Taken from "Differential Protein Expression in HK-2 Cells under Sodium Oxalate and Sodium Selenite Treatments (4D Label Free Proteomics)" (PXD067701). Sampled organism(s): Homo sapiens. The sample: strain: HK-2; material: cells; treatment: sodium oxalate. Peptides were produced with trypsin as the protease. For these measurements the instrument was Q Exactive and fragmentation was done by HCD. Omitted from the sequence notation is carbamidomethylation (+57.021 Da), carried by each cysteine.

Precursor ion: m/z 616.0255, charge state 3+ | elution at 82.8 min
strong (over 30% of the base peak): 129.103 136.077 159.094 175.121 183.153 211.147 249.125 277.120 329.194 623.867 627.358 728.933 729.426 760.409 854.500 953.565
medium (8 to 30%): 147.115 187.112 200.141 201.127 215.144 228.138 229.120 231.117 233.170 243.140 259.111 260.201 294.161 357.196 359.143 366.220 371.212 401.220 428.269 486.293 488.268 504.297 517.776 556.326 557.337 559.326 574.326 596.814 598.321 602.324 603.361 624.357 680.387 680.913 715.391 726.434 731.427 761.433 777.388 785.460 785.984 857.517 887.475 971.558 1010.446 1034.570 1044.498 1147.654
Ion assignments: {"175.12": "y1 +R", "329.19": "y3 +PG", "428.27": "y4 +V", "556.33": "y5 +Q", "627.36": "y6 +A", "726.43": "y7 +V", "854.50": "y8 +Q", "953.57": "y9 +V", "1147.65": "y11 +GH", "574.33": "y11^2+", "623.87": "y12^2+ +V", "680.39": "y13^2+ +I", "728.93": "y14^2+ +P", "486.29": "y14^3+", "785.46": "y15^2+ +L", "277.12": "b2 +EF", "259.11": "b2-H2O", "249.13": "a2", "294.16": "VGH internal", "504.30": "PIVGH internal"}
Shortlist:
  EFLPIVGHVQVAQVPGR (confidence 99%)
PTMs: none
Intensity explained: 42%
Cleavages seen: 13 of 16
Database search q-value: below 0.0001
Taxon: Homo sapiens
Order not fixed by the main ion series: E1-F2, G7-H8, P15-G16